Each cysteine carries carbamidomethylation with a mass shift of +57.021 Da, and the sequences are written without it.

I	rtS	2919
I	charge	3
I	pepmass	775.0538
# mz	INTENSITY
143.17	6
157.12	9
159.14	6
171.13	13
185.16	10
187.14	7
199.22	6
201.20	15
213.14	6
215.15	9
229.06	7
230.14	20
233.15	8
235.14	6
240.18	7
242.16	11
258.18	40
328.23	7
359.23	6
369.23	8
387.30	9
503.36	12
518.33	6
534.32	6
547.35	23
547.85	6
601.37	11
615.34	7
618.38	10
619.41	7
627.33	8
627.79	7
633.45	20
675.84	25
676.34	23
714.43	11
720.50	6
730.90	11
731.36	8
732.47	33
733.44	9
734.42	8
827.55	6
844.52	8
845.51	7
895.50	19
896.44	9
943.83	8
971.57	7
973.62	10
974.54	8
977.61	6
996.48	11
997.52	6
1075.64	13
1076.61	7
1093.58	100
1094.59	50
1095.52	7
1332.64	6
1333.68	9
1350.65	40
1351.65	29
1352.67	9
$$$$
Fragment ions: y4 = 503.36; y5 = 618.38; y7 = 895.50; y8 = 996.48; y9 = 1093.58; y9^2+ = 547.35; y10^2+ = 627.33; y11 = 1350.65; y11^2+ = 675.84; b2 = 171.13; b3 = 258.18; b5 = 518.33; b6 = 633.45; b9 = 973.62; y1-H2O = 157.12; y5-NH3 = 601.37; y11-H2O = 1332.64; y11-NH3 = 1333.68; y12-H2O^2+ = 730.90; b3-H2O = 240.18; b4-H2O = 387.30; b6-H2O = 615.34; b8-H2O = 827.55; b15-H2O^2+ = 844.52; a2 = 143.17; a3 = 230.14; b7-H2O or y6-H2O = 714.43; y6 or b7 = 732.47; y7 M+1 = 896.44; y8 M+1 = 997.52; y9 M+1 = 1094.59; y11 M+1 = 1351.65
ID: GLSFLDVLQPCPTYNDLNTR
Reliability: 0.99
Modified residues: only the fixed ones
Calculated mass: 2322.1314 Da
Mass error: +3.5 ppm
Explained intensity: 69%
Species: Nitrosopumilus maritimus
Observed mass: 2322.140 Da

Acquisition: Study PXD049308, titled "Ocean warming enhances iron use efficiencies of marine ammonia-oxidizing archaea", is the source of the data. The sample was prepared from Nitrosopumilus maritimus SCM1. Conditions of this sample: strain: SCM1; material: whole cells; medium: trace metal clean medium with 1 mM ammonia. enzyme=trypsin. Instrument | Orbitrap Fusion. Fragment masses are of low resolution, good to about 0.5 m/z.